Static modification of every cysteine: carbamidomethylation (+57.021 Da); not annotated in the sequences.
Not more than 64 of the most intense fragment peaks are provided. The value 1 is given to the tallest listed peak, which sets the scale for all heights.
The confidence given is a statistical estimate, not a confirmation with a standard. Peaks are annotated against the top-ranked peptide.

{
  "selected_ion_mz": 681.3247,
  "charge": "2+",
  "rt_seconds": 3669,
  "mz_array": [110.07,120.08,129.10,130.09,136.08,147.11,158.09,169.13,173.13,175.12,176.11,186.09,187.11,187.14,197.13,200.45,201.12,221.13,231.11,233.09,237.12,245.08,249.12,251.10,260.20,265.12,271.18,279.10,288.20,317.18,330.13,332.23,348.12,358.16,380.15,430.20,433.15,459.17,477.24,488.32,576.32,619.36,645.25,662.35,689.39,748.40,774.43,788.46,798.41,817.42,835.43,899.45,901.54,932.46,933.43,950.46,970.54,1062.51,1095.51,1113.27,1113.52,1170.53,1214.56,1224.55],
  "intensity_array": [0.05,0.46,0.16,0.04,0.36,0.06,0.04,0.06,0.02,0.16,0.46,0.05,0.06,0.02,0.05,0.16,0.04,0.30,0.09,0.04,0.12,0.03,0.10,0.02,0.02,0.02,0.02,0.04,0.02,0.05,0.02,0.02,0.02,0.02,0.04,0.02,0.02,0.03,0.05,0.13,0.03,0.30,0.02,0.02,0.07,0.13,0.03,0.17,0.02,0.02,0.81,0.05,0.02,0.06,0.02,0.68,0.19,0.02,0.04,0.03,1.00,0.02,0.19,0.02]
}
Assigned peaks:
  1113.52 y9+
  835.43 y7+
  950.46 y8+
  120.08 imm. F
  136.08 imm. Y
  619.36 y5+
  221.13 a2+
  1214.56 y10+
  175.12 y1+
  748.40 y6+
  488.32 y4+
  237.12 internal-TY-CO
  249.12 b2+
  231.11 b2-H2O+
  932.46 y8-H2O+
  1095.51 y9-H2O+
  201.12 internal-SL
  279.10 internal-YD
  380.15 internal-TYD
  348.12 internal-SEM
  288.20 y2+
  817.42 y7-H2O+
  251.10 internal-YD-CO
  271.18 y2-NH3+
  173.13 internal-SL-CO
  933.43 y8-NH3+
  265.12 internal-TY
Best candidate: FTYDSEMSLLR
Estimated probability: 99%
Calculated mass: 1360.6333 Da | Explained intensity: 70% | Bonds covered: 9 of 10 | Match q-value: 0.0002 | Protein match: Carboxylic ester hydrolase (LOC409171, A0A7M7R6Z5) | Organism: Apis mellifera | Residues whose order the peaks leave open: S8-L9

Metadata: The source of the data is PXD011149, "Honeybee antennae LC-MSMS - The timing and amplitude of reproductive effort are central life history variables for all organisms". Sample organism: Apis mellifera. Digested with trypsin. Tandem mass spectra were obtained on Q Exactive.